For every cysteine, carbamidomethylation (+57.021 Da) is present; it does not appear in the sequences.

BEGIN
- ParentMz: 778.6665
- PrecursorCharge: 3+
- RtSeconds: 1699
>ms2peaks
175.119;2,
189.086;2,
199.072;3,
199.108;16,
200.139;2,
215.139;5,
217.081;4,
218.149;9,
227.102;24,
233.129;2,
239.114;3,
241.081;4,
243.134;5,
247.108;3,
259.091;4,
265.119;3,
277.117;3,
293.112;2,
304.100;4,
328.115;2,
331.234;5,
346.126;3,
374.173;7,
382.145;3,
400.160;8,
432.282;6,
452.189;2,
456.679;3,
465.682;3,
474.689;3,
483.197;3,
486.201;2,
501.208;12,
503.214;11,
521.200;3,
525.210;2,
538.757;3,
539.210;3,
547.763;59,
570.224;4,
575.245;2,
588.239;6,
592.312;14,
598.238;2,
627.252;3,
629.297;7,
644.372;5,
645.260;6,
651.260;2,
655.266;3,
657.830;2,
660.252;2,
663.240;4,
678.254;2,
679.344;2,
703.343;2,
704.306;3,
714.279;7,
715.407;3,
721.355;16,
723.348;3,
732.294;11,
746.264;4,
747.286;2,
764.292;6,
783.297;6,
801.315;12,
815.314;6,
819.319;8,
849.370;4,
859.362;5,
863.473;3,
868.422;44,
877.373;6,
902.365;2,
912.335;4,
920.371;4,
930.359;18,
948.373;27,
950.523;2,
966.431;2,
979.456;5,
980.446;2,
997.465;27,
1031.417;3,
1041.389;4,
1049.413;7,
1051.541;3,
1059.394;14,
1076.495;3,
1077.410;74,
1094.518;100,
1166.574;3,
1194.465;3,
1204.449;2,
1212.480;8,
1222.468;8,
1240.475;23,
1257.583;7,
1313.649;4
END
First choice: FDHTSGSSEEYPEFECTLAK
Estimated probability: 0.99
Formula: C101H144N24O38S
Calculated monoisotopic mass: 2332.9794 Da
Mass error: -0.7 ppm
Share of listed intensity explained: 83%
Bond coverage: 16 of 19
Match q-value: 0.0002
Observed mass: 2332.978 Da
Order taken from the database: F1-H3, A19-K20
Peak identities: 189.086 -> int(TS) | 199.072 -> int(SE-H2O) | 199.108 -> int(PE-CO) | 200.139 -> y2-H2O | 215.139 -> int(TL) | 217.081 -> int(SE) | 218.149 -> y2 | 227.102 -> int(PE) | 239.114 -> int(HT) | 241.081 -> int(EE-H2O) | 259.091 -> int(EE) | 265.119 -> int(EY-CO) | 277.117 -> int(EF) | 293.112 -> int(EY) | 328.115 -> int(SEE-H2O) | 331.234 -> y3 | 346.126 -> int(SEE) | 374.173 -> int(PEF) | 400.160 -> b3 | 432.282 -> y4 | 465.682 -> b9-H2O(2+) | 474.689 -> b9(2+) | 483.197 -> b4-H2O | 501.208 -> b4 | 503.214 -> int(PEFE) | 538.757 -> y9-H2O(2+) | 539.210 -> b10(2+) | 547.763 -> y9(2+) | 588.239 -> b5 | 592.312 -> y5 | 627.252 -> b6-H2O | 629.297 -> y10(2+) | 645.260 -> b6 | 663.240 -> int(PEFEC) | 703.343 -> y6-H2O | 714.279 -> b7-H2O | 721.355 -> y6 | 732.294 -> b7 | 764.292 -> int(PEFECT) | 801.315 -> b8-H2O | 819.319 -> b8 | 868.422 -> y7 | 920.371 -> a9 | 930.359 -> b9-H2O | 948.373 -> b9 | 979.456 -> y8-H2O | 980.446 -> y8-NH3 | 997.465 -> y8 | 1049.413 -> a10 | 1059.394 -> b10-H2O | 1077.410 -> b10 | 1094.518 -> y9 | 1212.480 -> a11 | 1222.468 -> b11-H2O | 1240.475 -> b11 | 1257.583 -> y10

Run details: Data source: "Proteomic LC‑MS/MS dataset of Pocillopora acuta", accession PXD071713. The sample was taken from Pocillopora acuta. Recorded for this sample: material: whole larvae (pool of 10); time: planula larva. The sample was digested using trypsin. MS/MS on Q Exactive HF, fragmentation by HCD.